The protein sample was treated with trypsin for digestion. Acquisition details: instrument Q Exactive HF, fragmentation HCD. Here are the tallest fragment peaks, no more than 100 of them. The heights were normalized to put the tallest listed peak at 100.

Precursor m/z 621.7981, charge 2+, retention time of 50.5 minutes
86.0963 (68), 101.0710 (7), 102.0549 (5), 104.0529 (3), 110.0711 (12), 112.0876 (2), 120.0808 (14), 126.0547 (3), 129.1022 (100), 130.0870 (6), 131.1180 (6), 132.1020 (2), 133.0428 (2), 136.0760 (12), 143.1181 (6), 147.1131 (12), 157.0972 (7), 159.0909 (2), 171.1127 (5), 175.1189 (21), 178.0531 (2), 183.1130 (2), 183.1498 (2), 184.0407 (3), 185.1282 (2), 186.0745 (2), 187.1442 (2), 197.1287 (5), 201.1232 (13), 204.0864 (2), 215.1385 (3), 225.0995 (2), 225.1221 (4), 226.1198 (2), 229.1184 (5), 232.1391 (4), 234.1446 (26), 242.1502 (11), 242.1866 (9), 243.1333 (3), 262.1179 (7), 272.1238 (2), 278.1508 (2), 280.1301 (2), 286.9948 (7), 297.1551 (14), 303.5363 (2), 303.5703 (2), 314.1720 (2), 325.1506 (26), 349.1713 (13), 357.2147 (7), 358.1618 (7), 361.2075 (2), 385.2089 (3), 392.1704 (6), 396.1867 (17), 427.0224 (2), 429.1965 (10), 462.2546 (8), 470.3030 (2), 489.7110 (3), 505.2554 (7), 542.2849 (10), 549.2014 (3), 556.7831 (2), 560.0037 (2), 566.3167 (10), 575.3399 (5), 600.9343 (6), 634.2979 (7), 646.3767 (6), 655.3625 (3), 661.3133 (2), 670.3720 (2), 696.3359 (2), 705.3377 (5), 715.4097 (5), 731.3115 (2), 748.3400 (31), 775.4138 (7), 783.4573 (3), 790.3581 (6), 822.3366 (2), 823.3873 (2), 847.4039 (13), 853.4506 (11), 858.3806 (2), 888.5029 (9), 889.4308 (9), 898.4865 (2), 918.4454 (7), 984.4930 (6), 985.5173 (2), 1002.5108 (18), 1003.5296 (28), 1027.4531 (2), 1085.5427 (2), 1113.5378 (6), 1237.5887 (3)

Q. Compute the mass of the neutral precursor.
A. That works out to 1241.582 Da: (m/z − 1.00728) × 2.

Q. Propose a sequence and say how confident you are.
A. [Gln->pyro-Glu]-QNVAVNELC[Carbamidomethyl]GR
P(correct): 99%

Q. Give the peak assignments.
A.
- 175.12: y1
- 232.14: y2
- 392.17: y3
- 505.26: y4
- 634.30: y5
- 748.34: y6
- 847.40: y7
- 918.45: y8
- 325.15: b3
- 396.19: b4
- 731.31: y6-NH3
- 1113.54: y10-H2O
- 297.16: a3
- 86.10: Imm-L/I
- 101.07: Imm-Q
- 102.05: Imm-E
- 112.09: Imm-R-NH3
- 133.04: Imm-C(cam)

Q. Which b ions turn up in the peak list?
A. b3 and b4.

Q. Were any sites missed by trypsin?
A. No missed cleavages.